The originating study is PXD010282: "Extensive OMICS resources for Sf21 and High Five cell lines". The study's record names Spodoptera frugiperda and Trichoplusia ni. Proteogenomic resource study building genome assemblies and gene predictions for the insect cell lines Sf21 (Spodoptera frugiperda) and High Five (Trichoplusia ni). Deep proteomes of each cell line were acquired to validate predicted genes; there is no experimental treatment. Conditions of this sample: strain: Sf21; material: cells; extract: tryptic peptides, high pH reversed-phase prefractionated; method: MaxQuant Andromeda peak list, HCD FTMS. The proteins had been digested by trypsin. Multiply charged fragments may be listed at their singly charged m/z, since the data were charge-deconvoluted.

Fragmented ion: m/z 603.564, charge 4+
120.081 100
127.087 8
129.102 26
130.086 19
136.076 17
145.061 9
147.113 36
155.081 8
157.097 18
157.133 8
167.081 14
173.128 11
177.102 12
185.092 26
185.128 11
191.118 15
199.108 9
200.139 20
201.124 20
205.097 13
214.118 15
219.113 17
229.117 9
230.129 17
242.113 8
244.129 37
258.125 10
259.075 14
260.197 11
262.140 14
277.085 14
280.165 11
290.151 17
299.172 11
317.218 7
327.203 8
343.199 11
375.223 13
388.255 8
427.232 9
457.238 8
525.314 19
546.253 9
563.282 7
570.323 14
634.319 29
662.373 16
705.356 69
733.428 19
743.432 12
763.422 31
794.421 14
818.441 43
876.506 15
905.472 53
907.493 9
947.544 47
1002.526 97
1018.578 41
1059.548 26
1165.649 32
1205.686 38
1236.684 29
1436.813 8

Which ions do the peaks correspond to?
mz,ion
120.081,Imm-F
129.102,y1-H2O
130.086,y1-NH3
145.061,b2
147.113,y1
244.129,b3
260.197,y2
290.151,internal-AFA
317.218,y3
327.203,internal-VNI
343.199,b4
388.255,y4
457.238,b5
525.314,y5
570.323,b6
662.373,y6
763.422,y7
876.506,y8
947.544,y9
1018.578,y10
1165.649,y11
1236.684,y12
1436.813,y14

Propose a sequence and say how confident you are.
SGVVNIEM[+15.9949]ESLAFAALTHHAGIK (0.99)

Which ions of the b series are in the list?
b2, b3, b4, b5 and b6.

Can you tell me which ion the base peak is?
m/z 120.081 is labelled Imm-F, which refers to the immonium ion of phenylalanine.

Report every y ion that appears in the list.
y1, y2, y3, y4, y5, y6, y7, y8, y9, y10, y11, y12 and y14.

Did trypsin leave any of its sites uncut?
None present.